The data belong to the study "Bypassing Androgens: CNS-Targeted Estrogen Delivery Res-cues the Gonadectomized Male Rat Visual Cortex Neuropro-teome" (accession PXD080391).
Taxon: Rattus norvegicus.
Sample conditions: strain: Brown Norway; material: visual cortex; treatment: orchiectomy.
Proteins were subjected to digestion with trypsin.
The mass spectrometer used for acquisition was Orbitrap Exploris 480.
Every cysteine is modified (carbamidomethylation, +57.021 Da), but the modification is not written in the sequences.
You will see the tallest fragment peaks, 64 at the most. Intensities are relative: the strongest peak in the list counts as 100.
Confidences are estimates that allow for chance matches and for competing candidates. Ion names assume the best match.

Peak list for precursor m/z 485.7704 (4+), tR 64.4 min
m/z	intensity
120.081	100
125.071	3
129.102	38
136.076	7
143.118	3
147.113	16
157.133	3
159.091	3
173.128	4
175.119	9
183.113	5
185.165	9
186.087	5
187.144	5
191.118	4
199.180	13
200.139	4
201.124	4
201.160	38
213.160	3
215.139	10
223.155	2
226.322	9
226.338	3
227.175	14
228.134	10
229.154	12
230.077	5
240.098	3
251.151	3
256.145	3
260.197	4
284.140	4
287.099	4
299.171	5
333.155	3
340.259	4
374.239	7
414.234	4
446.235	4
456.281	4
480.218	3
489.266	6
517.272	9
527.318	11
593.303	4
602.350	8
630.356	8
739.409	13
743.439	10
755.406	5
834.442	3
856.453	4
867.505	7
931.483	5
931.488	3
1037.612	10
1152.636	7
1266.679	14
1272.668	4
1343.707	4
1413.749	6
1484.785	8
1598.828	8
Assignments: 147.113 is y1 | 260.197 is y2 | 374.239 is y3 | 489.266 is y4 | 602.350 is y5 | 739.409 is y6 | 867.505 is y7 | 1037.612 is y9 | 1152.636 is y10 | 129.102 is y1-H2O | 299.171 is internal INA | 333.155 is internal NAF | 414.234 is internal DGLK | 480.218 is internal HLDN | 120.081 is F immonium
Peptide call: KVINAFDDGLKHLDNLK, probability 0.98
Molecular formula: C87H142N24O26; Monoisotopic mass: 1939.0527 Da; Mass error: -0.1 ppm; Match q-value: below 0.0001; Precursor neutral mass: 1939.052 Da; Order taken from the database: K1-D7, G9-L10